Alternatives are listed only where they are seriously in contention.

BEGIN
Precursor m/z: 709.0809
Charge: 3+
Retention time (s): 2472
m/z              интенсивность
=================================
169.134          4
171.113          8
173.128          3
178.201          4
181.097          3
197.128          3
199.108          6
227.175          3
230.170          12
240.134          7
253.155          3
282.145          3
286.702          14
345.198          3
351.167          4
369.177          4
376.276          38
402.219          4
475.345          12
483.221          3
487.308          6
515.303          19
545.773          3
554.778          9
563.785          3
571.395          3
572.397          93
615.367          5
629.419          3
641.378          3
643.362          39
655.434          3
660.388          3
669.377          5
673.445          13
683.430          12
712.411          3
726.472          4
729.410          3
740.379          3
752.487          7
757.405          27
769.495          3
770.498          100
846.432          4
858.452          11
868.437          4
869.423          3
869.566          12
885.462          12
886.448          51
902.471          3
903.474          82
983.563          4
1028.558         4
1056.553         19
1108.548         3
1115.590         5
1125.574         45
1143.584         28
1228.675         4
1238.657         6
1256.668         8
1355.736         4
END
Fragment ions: y5 770.50, y3 572.40, b6 886.45, b8-H2O 1125.57, b4 643.36, y1 376.28, b8 1143.58, b5 757.41, b7 1056.55, b3 515.30, y3²⁺ 286.70, y4 673.45, cleaved tag 230.17, y6 869.57, y2 475.35, a6 858.45, b9 1256.67, int. GL 171.11, y5-H2O 752.49, a3 487.31, int. PT 199.11, b9-H2O 1238.66, a4 615.37, a8 1115.59, b6-H2O 868.44, int. VP-CO 169.13, b2 402.22, a7 1028.56, b10 1355.74, a9 1228.68, b5-NH3 740.38, b1 345.20, a5 729.41, int. PT-H2O 181.10, b6-NH3 869.42, b8-NH3²⁺ 563.79, y4-H2O 655.43, int. VP 197.13
Proposed peptide: (+229.16)-DGLQNEK(+42.01)SIVPTPVK(+229.16)
Conf.: high, 90%
Mods: a TMT 6/10/11-plex tag on the N-terminus, acetylation on K7 and a TMT 6/10/11-plex tag on K15; Elemental formula: C89[13C]8H163N21[15N]2O29; Mass error: +0.6 ppm; Intensity explained: 77%; Source protein: Hydroxymethylglutaryl-CoA lyase, mitochondrial (Hmgcl, P38060); Residues: 42-56; Taxon: Mus musculus

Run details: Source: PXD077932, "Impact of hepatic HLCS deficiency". organism=Mus musculus. Sample conditions: run type: fraction series; material: liver; genotype: Hlcs floxed; time: 24 h fasted; tmt mix: eGFP-injected control and iCre-injected Hlcs liver knockout; fraction: 1. Protein cleavage by trypsin. The spectra come from Orbitrap Fusion Lumos, and fragmentation was by HCD.